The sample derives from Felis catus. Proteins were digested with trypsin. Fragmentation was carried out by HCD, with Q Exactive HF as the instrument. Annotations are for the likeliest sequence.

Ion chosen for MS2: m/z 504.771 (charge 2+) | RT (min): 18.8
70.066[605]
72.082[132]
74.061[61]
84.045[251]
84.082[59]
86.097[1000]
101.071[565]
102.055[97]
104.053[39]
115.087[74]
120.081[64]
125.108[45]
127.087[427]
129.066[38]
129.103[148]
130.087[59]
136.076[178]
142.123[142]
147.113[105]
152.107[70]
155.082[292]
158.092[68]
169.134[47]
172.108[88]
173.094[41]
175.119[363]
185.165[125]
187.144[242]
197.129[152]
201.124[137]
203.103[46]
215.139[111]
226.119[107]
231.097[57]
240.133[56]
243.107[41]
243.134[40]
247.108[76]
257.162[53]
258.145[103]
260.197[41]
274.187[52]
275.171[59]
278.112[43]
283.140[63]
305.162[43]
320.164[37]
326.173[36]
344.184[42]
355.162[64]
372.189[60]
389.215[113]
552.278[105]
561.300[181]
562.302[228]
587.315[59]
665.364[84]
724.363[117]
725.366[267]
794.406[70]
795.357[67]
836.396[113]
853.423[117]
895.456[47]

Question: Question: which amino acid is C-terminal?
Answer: K, lysine.

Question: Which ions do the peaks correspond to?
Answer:
m/z 147.113: y1
m/z 275.171: y2
m/z 389.215: y3
m/z 552.278: y4
m/z 665.364: y5
m/z 794.406: y6
m/z 895.456: y7
m/z 215.139: b2
m/z 344.184: b3
m/z 129.103: y1-H2O
m/z 130.087: y1-NH3
m/z 257.162: y2-H2O
m/z 258.145: y2-NH3
m/z 372.189: y3-NH3
m/z 197.129: b2-H2O
m/z 326.173: b3-H2O
m/z 187.144: a2
m/z 74.061: imm(T)
m/z 84.045: imm(E-H2O)
m/z 84.082: imm(K-NH3)
m/z 86.097: imm(L/I)
m/z 101.071: imm(Q)
m/z 102.055: imm(E)
m/z 136.076: imm(Y)

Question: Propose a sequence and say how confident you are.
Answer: LTELYNQK (prob. 99%)

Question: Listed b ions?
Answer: b2 and b3.

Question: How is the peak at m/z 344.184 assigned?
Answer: Peak at m/z 344.184, assigned b3: the first 3 residues (LTE), charge 1+.